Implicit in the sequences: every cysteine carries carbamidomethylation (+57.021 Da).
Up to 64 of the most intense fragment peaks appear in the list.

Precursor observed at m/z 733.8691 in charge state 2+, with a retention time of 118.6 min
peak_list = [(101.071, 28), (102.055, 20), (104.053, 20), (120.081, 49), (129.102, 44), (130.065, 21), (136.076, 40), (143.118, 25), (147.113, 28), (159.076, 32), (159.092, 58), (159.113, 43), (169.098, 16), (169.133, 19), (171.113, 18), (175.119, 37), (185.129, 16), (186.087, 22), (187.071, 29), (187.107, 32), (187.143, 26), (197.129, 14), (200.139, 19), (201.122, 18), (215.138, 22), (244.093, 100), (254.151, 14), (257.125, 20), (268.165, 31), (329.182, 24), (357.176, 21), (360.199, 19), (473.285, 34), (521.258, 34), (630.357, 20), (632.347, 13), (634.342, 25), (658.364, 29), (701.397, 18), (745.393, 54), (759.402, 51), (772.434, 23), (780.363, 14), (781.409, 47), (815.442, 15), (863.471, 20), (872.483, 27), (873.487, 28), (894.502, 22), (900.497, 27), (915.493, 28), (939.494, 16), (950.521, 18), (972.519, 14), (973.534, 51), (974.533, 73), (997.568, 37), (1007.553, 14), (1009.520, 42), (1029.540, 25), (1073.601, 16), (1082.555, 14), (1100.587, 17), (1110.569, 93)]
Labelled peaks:
* 120.081 = imm F
* 129.102 = y1-H2O
* 147.113 = y1
* 159.076 = a2
* 187.071 = b2
* 244.093 = b3
* 329.182 = a4
* 357.176 = b4
* 521.258 = y5
* 634.342 = y6
* 781.409 = y7
* 1009.520 = y9
* 1110.569 = y10
Best match: DAGLTDIFLGTTDK - 0.99
PTMs: none
Elemental formula: C64H103N15O24
Calculated mass: 1465.7300 Da
Bond coverage: 8 of 13
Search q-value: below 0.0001
Measured neutral mass: 1465.724 Da
Order not shown by the fragments: D1-A2, D6-I7, G10-D13
Likely interfering peptide: AKNPGIDLEWVTLEENVLR, 3+, precursor 732.73. Ions: y1 175.119, b2 200.139, y5 630.357, y6 759.402, y7 872.483, y8 973.534

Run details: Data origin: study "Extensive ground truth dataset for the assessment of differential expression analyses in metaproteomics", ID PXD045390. Digestion: trypsin. Data were collected with HCD fragmentation on Orbitrap Exploris 480.